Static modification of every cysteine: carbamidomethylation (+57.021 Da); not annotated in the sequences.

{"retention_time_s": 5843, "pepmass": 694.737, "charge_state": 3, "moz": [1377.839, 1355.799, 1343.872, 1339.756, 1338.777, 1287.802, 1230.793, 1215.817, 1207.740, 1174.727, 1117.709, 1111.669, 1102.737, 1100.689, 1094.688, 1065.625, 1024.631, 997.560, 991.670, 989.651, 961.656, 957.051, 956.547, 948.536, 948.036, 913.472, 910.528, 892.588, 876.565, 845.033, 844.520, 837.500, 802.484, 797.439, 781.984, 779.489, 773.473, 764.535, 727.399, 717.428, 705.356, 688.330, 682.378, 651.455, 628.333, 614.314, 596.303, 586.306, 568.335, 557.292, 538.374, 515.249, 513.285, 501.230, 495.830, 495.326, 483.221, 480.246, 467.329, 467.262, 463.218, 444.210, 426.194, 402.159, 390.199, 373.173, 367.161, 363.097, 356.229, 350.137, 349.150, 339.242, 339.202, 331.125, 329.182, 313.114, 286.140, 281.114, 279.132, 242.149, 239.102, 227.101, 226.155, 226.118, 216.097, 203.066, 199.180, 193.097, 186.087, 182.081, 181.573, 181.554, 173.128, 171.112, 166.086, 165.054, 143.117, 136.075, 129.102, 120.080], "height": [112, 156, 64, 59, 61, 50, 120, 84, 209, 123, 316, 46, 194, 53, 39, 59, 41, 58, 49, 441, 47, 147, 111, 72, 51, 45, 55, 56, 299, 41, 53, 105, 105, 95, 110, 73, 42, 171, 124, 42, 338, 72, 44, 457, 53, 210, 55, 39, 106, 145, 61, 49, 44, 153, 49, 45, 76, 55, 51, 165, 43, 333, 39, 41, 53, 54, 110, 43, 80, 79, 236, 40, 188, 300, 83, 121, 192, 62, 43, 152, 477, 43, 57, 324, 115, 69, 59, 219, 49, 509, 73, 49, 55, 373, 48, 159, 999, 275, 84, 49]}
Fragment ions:
182.081 → y1
239.102 → y2
367.161 → y3
480.246 → y4
705.356 → y6
1355.799 → y12
956.547 → y17^2
171.112 → b2
286.140 → b3
373.173 → b4
501.230 → b5
614.314 → b6
727.399 → b7
1065.625 → b10
1377.839 → b13
349.150 → y3-H2O
350.137 → y3-NH3
463.218 → y4-NH3
688.330 → y6-NH3
1338.777 → y12-NH3
948.036 → y17-NH3^2
997.560 → y18-NH3^2
483.221 → b5-H2O
596.303 → b6-H2O
143.117 → a2
313.114 → internal DSQ-H2O
329.182 → internal SQI
331.125 → internal DSQ
339.202 → internal IPQ
444.210 → internal DSQI
467.262 → internal PQLQ
538.374 → internal PKIKA
651.455 → internal PKIKAI
136.075 → immonium Y
948.536 → y17-NH3^2+i
957.051 → y17^2+i
Plausible peptides:
1) AVDSQILPKIKAIPQLQGY - firm, 99%
Modifications: none; Formula: C96H160N24O27; Calculated monoisotopic mass: 2081.1885 Da; Bond coverage: 12 of 18; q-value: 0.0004; Protein match: Large ribosomal subunit protein eL6 (RPL6, Q02878); Protein positions: 252-270; Cleavage: one end was not made by the enzyme

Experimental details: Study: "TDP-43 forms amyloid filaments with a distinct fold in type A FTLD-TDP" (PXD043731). Organism(s): Homo sapiens. The proteins underwent chymotrypsin digestion. Acquired on Orbitrap Eclipse with HCD.